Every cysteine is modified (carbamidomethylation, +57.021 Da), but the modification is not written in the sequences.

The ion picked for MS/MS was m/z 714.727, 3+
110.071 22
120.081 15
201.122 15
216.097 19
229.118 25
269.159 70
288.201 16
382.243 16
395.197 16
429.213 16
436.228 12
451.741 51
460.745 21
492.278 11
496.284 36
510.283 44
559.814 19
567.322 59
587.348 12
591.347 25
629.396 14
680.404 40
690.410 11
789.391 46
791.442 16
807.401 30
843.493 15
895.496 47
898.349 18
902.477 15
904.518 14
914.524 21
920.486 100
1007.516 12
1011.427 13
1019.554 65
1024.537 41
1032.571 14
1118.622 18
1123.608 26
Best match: MPVTPPPSLVVESQLANLHI [almost certain, 99%]
Mods: none
Calculated monoisotopic mass: 2141.1555 Da
Explained intensity: 71%
Bonds covered: 11 of 19
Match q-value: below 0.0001
Source protein: alpha,alpha-trehalose-phosphate synthase (UDP-forming) (AXG93_2852s1030, A0A176WKJ3)
Location: 867-886
Species: Marchantia polymorpha
Interpreted peaks:
110.071 22 imm. H
120.081 15 ?
201.122 15 internal VT
216.097 19 internal SQ
229.118 25 internal VE
269.159 70 y2
288.201 16 ?
382.243 16 y3
395.197 16 ?
429.213 16 b4
436.228 12 internal ANLH
451.741 51 ?
460.745 21 ?
492.278 11 internal PVTPP
496.284 36 y4
510.283 44 ?
559.814 19 ?
567.322 59 y5
587.348 12 ?
591.347 25 internal PPPSLV
629.396 14 ?
680.404 40 y6
690.410 11 ?
789.391 46 b8-H2O
791.442 16 y7-NH3
807.401 30 b8
843.493 15 ?
895.496 47 y8
898.349 18 ?
902.477 15 b9-H2O
904.518 14 ?
914.524 21 ?
920.486 100 b9
1007.516 12 y9-NH3
1011.427 13 ?
1019.554 65 b10
1024.537 41 y9
1032.571 14 ?
1118.622 18 b11
1123.608 26 y10

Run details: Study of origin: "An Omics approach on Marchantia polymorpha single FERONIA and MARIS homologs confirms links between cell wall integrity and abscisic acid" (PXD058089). The specimen is from Marchantia polymorpha. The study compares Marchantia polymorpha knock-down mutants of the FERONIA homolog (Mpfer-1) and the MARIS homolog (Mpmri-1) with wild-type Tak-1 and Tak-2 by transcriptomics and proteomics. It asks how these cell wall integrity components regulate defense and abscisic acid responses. Sample details: run type: fraction series; material: thallus with rhizoids; pooled conditions: Tak-1, Tak-2, Mpfer-1, Mpmri-1; extract: strong cation exchange fractionation; fraction: SCX fraction 8. Proteins were cut into peptides with trypsin. Fragmentation by HCD; spectra measured on Q Exactive Plus.